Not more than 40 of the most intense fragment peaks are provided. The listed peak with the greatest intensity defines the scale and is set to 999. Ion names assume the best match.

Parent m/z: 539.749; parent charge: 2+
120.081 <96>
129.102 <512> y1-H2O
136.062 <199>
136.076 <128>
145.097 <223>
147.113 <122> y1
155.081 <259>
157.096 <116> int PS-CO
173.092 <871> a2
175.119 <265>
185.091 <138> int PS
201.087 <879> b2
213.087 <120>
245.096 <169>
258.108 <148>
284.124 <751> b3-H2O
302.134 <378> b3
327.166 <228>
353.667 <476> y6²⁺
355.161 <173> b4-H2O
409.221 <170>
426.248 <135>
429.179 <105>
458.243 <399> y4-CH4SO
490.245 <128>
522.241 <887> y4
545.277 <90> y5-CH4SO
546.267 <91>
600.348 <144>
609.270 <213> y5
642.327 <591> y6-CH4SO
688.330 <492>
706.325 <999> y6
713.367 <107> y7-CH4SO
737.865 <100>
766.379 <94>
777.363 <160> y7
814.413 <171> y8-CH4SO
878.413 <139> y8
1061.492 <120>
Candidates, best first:
- AETAPSPMM(+15.99)K, probability 55%
- AETAPSPM(+15.99)MK, probability 45%
Protein: Small ribosomal subunit protein bS6 (rpsF, Q1LLW8) | Protein positions: 95-104 | Protein's organism: Cupriavidus metallidurans

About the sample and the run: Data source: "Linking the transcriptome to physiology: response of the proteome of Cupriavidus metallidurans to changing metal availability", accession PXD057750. Biological source: Cupriavidus metallidurans CH34. Conditions of this sample: medium: Tris-buffered mineral salt medium with sodium gluconate. Digestion was done with trypsin. MS/MS on Orbitrap Exploris 480, fragmentation by HCD.